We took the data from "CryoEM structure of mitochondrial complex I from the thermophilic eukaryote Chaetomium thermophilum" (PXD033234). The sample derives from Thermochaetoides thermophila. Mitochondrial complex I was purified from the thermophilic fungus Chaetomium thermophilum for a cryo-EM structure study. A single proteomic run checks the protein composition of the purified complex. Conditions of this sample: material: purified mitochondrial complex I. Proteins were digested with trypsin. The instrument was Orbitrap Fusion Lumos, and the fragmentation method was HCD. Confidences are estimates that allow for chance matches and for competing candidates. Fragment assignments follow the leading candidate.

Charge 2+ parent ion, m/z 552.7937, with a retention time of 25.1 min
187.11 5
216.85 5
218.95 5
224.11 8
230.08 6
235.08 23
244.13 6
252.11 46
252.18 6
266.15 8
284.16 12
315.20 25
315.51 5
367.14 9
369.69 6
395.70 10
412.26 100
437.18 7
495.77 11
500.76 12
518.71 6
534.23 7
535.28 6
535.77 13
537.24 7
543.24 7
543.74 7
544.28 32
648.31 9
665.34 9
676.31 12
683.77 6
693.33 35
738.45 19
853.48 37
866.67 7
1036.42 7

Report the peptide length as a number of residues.
Its length is 11 residues.

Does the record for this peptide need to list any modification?
Yes, the following: deamidation on N3.

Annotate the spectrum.
  315.20 y3
  412.26 y4
  738.45 y8
  853.48 y9
  495.77 y10++
  252.11 b2
  367.14 b3
  537.24 b5
  693.33 b7
  395.70 b8++
  235.08 b2-NH3
  676.31 b7-NH3
  224.11 a2
  665.34 a7
  544.28 p-NH3++
  266.15 int. PPA

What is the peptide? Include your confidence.
NHN(+0.98)GLGVPPAK (very high, 99%)

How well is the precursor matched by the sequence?
Error in ppm: +0.4 (calculated m/z 552.7935).

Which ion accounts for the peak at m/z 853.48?
The ion y9 accounts for m/z 853.48: the last 9 residues (NGLGVPPAK), charge 1+.